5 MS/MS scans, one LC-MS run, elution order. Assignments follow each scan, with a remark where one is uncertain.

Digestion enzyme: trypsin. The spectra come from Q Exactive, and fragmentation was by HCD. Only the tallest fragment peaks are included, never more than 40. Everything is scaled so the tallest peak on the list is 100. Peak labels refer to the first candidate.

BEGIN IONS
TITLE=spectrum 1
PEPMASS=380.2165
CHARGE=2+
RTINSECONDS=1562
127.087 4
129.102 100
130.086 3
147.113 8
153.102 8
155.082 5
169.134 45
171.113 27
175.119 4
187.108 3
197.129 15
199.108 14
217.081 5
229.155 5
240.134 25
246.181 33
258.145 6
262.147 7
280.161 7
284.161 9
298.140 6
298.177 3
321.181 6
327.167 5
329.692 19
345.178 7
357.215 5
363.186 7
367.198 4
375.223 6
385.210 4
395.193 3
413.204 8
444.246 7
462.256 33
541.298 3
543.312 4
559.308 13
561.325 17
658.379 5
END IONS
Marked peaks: 147.113 (y1 +K), 246.181 (y2 +V), 375.223 (y3 +E), 462.256 (y4 +S), 298.177 (b3 +SPL), 385.210 (b4 +S), 129.102 (y1-H2O), 130.086 (y1-NH3), 229.155 (y2-NH3), 357.215 (y3-H2O), 444.246 (y4-H2O), 367.198 (b4-H2O)
Best hit: SPLSEVK
Conf.: 50%
Could also be: SLPSEVK 15%; TPVLSDK 10%

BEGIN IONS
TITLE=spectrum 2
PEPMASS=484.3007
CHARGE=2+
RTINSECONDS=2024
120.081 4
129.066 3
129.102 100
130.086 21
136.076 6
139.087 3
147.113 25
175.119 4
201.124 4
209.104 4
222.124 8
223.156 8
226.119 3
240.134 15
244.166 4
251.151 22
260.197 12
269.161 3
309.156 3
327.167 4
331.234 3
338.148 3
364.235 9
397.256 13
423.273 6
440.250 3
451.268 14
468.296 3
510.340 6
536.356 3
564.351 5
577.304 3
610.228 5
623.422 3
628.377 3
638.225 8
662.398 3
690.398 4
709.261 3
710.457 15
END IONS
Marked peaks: 147.113 (y1 +K), 260.197 (y2 +L), 397.256 (y3 +H), 510.340 (y4 +L), 623.422 (y5 +L), 710.457 (y6 +S), 129.102 (y1-H2O), 130.086 (y1-NH3), 240.134 (b2-H2O), 327.167 (b3-H2O), 440.250 (b4-H2O), 690.398 (b6-H2O), 364.235 (internal-LLH), 451.268 (internal-SLLH)
Best hit: EKSLLHLK
Conf.: 99%
Mass error: +0.7 ppm
Matched intensity: 66%
Backbone bonds with an ion: 6 of 7
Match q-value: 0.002

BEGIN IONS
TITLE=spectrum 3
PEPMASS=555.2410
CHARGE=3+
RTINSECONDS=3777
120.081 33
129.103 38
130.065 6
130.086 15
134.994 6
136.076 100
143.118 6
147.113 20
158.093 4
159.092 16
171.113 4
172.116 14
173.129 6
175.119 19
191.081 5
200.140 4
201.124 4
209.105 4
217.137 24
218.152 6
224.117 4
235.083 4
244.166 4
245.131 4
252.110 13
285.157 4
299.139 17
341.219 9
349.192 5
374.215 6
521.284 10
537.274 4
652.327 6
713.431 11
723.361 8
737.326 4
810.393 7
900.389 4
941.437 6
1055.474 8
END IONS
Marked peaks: 147.113 (y1 +K), 218.152 (y2 +A), 349.192 (y3 +M), 737.326 (y6 +SWD), 900.389 (y7 +Y), 129.103 (y1-H2O), 130.086 (y1-NH3), 200.140 (y2-H2O), 201.124 (y2-NH3), 299.139 (a2), 252.110 (internal-GGH), 136.076 (Y immonium), 159.092 (W immonium)
Best hit: YYWGGHYSWDMAK
Conf.: 80%

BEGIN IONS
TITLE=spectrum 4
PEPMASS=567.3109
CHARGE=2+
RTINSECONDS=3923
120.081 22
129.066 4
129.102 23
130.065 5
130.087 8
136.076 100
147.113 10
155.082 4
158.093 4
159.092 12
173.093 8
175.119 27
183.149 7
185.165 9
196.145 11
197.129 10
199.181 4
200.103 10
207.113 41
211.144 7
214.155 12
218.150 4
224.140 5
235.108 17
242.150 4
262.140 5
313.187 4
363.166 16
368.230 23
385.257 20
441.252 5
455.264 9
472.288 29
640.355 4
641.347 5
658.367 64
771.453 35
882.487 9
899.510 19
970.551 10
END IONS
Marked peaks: 175.119 (y1 +R), 658.367 (y5), 771.453 (y6 +I), 200.103 (b2 +AQ), 363.166 (b3 +Y), 158.093 (y1-NH3), 641.347 (y5-NH3), 214.155 (internal-IQ-CO), 242.150 (internal-IQ), 136.076 (Y immonium)
Best hit: AQYIQQNIR
Conf.: 45%

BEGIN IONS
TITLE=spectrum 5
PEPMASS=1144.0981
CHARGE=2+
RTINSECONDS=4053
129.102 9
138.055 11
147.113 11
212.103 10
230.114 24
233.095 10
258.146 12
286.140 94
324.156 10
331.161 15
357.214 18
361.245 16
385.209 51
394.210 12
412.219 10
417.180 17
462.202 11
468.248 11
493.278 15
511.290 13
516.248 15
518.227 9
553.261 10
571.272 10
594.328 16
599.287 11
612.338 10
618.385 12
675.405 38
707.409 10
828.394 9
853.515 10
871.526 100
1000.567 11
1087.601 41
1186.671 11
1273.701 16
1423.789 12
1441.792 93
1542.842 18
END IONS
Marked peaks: 147.113 (y1 +K), 361.245 (y3 +TI), 618.385 (y6 +GTV), 675.405 (y7 +G), 129.102 (y1-H2O), 324.156 (b3-H2O)
Best hit: [Acetyl]-AEVVMTQAPSSVEAAVGGTVTIK
Conf.: 50%